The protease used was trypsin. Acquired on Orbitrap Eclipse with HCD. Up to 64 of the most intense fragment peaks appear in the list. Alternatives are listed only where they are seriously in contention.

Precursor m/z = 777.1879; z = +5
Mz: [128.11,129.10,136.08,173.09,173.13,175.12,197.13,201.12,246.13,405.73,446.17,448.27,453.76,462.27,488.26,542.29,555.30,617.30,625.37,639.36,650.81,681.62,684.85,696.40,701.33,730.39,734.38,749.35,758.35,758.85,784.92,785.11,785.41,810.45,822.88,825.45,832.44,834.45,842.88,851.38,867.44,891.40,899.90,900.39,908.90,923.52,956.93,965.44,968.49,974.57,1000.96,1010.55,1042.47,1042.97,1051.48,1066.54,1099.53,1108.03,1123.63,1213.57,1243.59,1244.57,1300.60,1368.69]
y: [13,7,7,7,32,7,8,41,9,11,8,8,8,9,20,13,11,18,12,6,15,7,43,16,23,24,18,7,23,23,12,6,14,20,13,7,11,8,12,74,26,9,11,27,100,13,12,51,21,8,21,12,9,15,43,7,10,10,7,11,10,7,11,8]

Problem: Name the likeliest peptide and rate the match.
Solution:
- VTPGSKAALANLC[+57.0215]IGDVITAIDGENTSNMTHLEAQNR	0.99

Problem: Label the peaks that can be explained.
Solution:
173.09	int(TA)
173.13	a2
175.12	y1
201.12	b2
446.17	int(C[+57.0215]IGD)
488.26	y4
617.30	y5
650.81	y11(2+)
701.33	y12(2+)
730.39	y6
749.35	y13-H2O(2+)
758.35	y13(2+)
758.85	y13(2+) iso1
784.92	b16(2+)
822.88	y14(2+)
825.45	b17-H2O(2+)
834.45	b17(2+)
842.88	y15-NH3(2+)
851.38	y15(2+)
867.44	y7
899.90	y16-H2O(2+)
900.39	y16-NH3(2+)
908.90	y16(2+)
956.93	y17-NH3(2+)
965.44	y17(2+)
968.49	y8
1000.96	y18(2+)
1010.55	b11
1042.47	y19-H2O(2+)
1042.97	y19-NH3(2+)
1051.48	y19(2+)
1099.53	y9
1108.03	y20(2+)
1123.63	b12
1213.57	y10
1243.59	y23(2+)
1300.60	y11

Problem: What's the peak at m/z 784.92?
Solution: What appears at m/z 784.92 is b16(2+), namely the first 16 residues (VTPGSKAALANLCIGD), charge 2+.